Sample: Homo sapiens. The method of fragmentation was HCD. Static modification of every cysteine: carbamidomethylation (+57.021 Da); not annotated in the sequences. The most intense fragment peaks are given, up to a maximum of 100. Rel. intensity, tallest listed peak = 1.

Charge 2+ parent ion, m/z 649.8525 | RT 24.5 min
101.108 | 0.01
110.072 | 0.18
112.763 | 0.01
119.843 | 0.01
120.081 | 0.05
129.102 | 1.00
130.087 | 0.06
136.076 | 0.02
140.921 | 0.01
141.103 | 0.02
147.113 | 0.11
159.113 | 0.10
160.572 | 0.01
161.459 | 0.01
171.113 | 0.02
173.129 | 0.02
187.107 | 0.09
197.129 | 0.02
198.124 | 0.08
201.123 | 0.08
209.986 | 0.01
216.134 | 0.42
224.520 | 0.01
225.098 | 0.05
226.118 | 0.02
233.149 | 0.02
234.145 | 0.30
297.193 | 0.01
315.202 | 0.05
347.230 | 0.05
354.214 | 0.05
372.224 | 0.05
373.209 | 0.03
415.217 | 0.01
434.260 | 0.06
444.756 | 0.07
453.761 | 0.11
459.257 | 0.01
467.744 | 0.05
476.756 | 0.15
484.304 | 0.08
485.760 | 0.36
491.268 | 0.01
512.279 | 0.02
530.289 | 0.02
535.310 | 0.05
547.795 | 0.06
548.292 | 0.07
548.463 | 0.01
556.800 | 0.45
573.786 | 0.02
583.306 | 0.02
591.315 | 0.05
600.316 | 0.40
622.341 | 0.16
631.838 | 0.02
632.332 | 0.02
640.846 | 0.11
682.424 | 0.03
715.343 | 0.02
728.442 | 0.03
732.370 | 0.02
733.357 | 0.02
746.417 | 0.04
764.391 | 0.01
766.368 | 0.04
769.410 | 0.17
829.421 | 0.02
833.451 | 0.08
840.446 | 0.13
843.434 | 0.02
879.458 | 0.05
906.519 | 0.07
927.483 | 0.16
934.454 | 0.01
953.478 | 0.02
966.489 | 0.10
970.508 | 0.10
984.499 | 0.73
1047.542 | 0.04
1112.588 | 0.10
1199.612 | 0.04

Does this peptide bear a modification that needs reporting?
No, none to report.

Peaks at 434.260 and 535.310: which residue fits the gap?
The peaks are 101.050 apart, matching threonine (T) with residue mass 101.048.

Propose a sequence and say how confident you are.
VSKGSAFSTSISK (99%)

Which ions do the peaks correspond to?
immonium K 101.108
immonium F 120.081
y1-H2O 129.102
y1-NH3 130.087
y1 147.113
a2 159.113
internal SI-CO 173.129
b2 187.107
internal SI 201.123
y2-H2O 216.134
y2 234.145
b3-H2O 297.193
b3 315.202
y3 347.230
b4-H2O 354.214
b4 372.224
y4 434.260
b5 459.257
b6-H2O 512.279
b6 530.289
y5 535.310
y11-H2O(2+) 547.795
y11-NH3(2+) 548.292
y11(2+) 556.800
y12-H2O(2+) 591.315
y12(2+) 600.316
y6 622.341
prec-H2O(2+) 640.846
b8 764.391
y7 769.410
y8 840.446
y9 927.483
b10-H2O 934.454
y10-H2O 966.489
y10 984.499
b11-H2O 1047.542
y11 1112.588
y12 1199.612

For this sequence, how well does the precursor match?
The m/z should be 649.8512 in theory, so the error is +2.1 ppm.